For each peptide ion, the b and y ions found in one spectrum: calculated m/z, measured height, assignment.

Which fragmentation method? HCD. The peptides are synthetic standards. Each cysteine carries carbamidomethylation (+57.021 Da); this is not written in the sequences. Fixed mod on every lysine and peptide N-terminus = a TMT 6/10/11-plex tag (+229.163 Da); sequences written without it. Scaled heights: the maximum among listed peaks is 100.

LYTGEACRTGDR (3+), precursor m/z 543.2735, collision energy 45
'175.119': 100 "y1", '302.662': 2 "y5 2+", '343.254': 42 "b1", '347.167': 11 "y3", '418.196': 9 "y7 2+", '448.215': 25 "y4", '506.318': 27 "b2", '511.228': 3 "y9 2+",
'561.751': 4 "y10 2+", '607.365': 37 "b3", '643.283': 7 "y11 2+", '664.387': 23 "b4", '727.351': 5 "b11 2+", '793.429': 19 "b5", '864.466': 4 "b6"

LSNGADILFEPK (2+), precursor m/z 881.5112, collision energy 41
'343.254': 29 "b1", '376.276': 21 "y1", '430.286': 13 "b2", '473.328': 100 "y2", '544.329': 11 "b3", '601.351': 12 "b4", '602.371': 9 "y3", '672.388': 8 "b5",
'749.440': 7 "y4", '787.415': 83 "b6", '862.524': 5 "y5", '900.499': 22 "b7", '975.608': 2 "y6", '1013.583': 15 "b8", '1160.651': 5 "b9", '1161.672': 3 "y8",
'1289.694': 3 "b10"

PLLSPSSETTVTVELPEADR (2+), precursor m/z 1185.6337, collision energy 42
'175.119': 55 "y1", '290.146': 3 "y2", '327.223': 7 "b1", '361.183': 20 "y3", '440.307': 100 "b2", '553.391': 51 "b3", '587.278': 24 "y5", '640.423': 36 "b4",
'700.362': 29 "y6", '824.508': 3 "b6", '829.405': 4 "y7", '911.540': 4 "b7", '928.473': 3 "y8", '1029.521': 4 "y9", '1040.583': 7 "b8", '1128.589': 4 "y10",
'1141.630': 3 "b9", '1730.844': 2 "y16"

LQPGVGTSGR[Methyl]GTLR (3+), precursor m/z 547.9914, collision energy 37
'175.119': 42 "y1", '288.203': 3 "y2", '343.254': 51 "b1", '380.725': 4 "y7 2+", '389.251': 2 "y3", '431.249': 2 "y8 2+", '446.272': 12 "y4", '459.759': 5 "y9 2+",
'471.313': 100 "b2", '509.294': 2 "y10 2+", '537.804': 4 "y11 2+", '586.331': 55 "y12 2+", '598.851': 3 "b10 2+", '625.387': 54 "b4", '627.362': 2 "b11 2+", '650.360': 24 "y13 2+",
'677.886': 5 "b12 2+", '724.456': 12 "b5", '734.428': 12 "b13 2+", '781.477': 7 "b6", '882.525': 2 "b7", '918.512': 2 "y9", '969.557': 2 "b8", '1171.654': 3 "y12"

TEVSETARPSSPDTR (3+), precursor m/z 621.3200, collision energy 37
'175.119': 7 "y1", '276.167': 100 "y2", '331.218': 2 "b1", '380.185': 1 "y7 2+", '460.260': 6 "b2", '488.246': 1 "y4", '544.278': 3 "y10 2+", '552.298': 7 "b8 2+",
'559.329': 4 "b3", '644.341': 1 "b10 2+", '646.361': 3 "b4", '662.310': 1 "y6", '687.857': 3 "b11 2+", '701.850': 1 "y13 2+", '759.363': 11 "y7", '775.404': 6 "b5",
'793.897': 65 "b13 2+", '844.420': 2 "b14 2+", '876.451': 2 "b6", '947.488': 2 "b7", '1087.549': 2 "y10"

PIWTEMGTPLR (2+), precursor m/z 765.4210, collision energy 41
'175.119': 93 "y1", '288.203': 6 "y2", '327.223': 13 "b1", '385.256': 47 "y3", '440.307': 100 "b2", '486.303': 9 "y4", '543.325': 25 "y5", '626.386': 52 "b3",
'674.365': 85 "y6", '727.434': 52 "b4", '803.408': 25 "y7", '856.477': 95 "b5", '904.456': 51 "y8", '987.517': 30 "b6", '1044.539': 56 "b7", '1090.535': 80 "y9",
'1145.586': 34 "b8", '1203.619': 33 "y10"